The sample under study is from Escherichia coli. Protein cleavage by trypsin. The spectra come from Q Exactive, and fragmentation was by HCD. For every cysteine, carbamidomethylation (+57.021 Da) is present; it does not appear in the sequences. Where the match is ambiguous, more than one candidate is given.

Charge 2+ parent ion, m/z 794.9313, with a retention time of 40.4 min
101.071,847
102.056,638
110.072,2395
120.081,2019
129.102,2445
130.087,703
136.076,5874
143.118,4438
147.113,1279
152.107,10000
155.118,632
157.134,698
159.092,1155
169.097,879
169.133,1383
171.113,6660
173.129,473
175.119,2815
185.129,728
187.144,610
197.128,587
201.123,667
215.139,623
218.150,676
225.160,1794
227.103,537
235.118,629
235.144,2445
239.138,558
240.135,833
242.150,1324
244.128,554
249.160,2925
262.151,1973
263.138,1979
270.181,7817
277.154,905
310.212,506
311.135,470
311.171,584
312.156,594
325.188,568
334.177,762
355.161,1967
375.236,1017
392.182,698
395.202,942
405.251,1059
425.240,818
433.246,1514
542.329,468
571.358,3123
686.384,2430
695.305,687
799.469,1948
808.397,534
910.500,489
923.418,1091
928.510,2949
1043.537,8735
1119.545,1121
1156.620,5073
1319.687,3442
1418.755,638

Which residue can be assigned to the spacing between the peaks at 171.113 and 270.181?
Observed 99.068, residue mass 99.068, matched to valine (V).

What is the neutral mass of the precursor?
Mass (neutral) 1587.848 Da, computed as (m/z − 1.00728) × 2.

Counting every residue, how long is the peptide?
Residues: 13.

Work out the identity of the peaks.
175.119 → y1
262.151 → y2
375.236 → y3
571.358 → y4
686.384 → y5
799.469 → y6
928.510 → y7
1043.537 → y8
1156.620 → y9
1319.687 → y10
1418.755 → y11
171.113 → b2
270.181 → b3
433.246 → b4
910.500 → y7-H2O
143.118 → a2
405.251 → a4
173.129 → int. IS-CO
201.123 → int. IS
235.144 → int. VY-CO
249.160 → int. YI-CO
263.138 → int. VY
277.154 → int. YI
310.212 → int. K[Crotonyl]I
312.156 → int. DK[Crotonyl]
392.182 → int. YID
425.240 → int. IDK[Crotonyl]
102.056 → imm(E)
136.076 → imm(Y)

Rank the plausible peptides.
GIVYIDEIDK[Crotonyl]ISR
Match probability: 99%
Other contenders: nothing close

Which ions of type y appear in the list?
y1, y2, y3, y4, y5, y6, y7, y8, y9, y10 and y11.

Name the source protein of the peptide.
ATP-dependent Clp protease ATP-binding subunit ClpX (clpX, P0A6H3), residues 179 to 191.